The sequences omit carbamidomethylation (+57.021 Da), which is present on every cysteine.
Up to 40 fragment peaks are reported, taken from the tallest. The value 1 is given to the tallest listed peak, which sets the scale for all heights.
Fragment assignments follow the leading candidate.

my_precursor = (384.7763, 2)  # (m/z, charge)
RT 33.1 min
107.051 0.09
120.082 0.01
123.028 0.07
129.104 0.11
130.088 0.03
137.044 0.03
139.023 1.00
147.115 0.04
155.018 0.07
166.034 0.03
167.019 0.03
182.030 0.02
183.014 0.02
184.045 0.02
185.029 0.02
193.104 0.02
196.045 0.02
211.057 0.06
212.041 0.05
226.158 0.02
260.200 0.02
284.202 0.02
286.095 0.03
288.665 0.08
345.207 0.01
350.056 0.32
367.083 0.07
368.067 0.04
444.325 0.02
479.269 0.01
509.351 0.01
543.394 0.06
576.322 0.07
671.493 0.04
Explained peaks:
  129.104 y1-H2O
  130.088 y1-NH3
  147.115 y1
  226.158 b2
  260.200 y2
  444.325 y4
  509.351 b5
  543.394 y5
  671.493 y6
Match: PKVALLK - fairly high
Mods: none; Cleavages seen: 5 of 6; Species: Brochothrix thermosphacta; Order not shown by the fragments: A4-L5

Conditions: Peptides were produced with trypsin as the protease. Acquisition details: instrument Q Exactive HF-X, fragmentation HCD.